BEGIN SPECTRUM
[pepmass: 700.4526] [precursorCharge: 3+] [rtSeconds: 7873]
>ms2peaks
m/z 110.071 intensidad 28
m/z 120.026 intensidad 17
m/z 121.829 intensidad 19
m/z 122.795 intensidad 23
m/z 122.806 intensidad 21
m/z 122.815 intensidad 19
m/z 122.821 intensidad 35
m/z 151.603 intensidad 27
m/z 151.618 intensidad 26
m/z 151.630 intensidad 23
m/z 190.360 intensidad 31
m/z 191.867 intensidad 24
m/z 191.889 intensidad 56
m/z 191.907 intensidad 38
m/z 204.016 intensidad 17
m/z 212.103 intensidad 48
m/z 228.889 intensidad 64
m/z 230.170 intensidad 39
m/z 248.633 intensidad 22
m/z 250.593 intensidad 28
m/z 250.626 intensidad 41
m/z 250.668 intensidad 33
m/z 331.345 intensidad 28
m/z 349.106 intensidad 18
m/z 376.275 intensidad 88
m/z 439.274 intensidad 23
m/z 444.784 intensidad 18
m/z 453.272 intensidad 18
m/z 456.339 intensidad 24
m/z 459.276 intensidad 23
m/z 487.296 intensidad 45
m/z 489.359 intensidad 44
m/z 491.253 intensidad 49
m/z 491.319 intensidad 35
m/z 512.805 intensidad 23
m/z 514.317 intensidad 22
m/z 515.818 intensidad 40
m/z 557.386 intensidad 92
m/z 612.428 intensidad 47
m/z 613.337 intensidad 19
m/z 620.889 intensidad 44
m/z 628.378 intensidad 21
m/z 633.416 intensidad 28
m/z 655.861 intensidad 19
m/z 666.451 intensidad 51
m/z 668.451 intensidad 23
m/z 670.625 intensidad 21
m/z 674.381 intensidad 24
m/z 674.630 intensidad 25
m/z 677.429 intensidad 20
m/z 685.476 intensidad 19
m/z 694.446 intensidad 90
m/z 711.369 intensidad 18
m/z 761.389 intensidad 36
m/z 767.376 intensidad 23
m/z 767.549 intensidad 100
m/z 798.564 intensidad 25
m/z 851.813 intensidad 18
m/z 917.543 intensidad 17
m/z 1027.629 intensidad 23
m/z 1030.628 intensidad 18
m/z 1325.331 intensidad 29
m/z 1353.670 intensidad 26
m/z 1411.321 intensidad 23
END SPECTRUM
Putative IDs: {"[+229.1629]-K[+229.1629]DSQIPIIIVSAK[+229.1629]": "secure"}
Theoretical neutral mass: 2098.3334 Da
Precursor mass error: +1.2 ppm
Matched intensity: 20%
Cleavages seen: 6 of 12
Protein match: DNA-binding response regulator (BWR10_01225, A0A2A5L5B0)
Species: Lacticaseibacillus rhamnosus
Measured neutral mass: 2098.336 Da
Order not shown by the fragments: K1-Q4, P6-I7, V10-A12
Fragment annotation: 694.446 [p-H2O+++]; 376.275 [y1+]; 620.889 [b7++]; 515.818 [b5++]; 230.170 [whole tag]; 633.416 [y4+]; 459.276 [b4++]; 677.429 [b8++]; 1030.628 [b5+]; 917.543 [b4+]

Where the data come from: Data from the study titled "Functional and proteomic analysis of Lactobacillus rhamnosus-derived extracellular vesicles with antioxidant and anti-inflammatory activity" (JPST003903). The analysed material came from Lacticaseibacillus rhamnosus. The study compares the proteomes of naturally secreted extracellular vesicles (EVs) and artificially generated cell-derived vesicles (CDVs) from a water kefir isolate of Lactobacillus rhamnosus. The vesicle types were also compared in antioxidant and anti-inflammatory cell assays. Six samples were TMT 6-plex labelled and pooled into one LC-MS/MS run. Protein digestion was performed with trypsin. Fragmentation = HCD.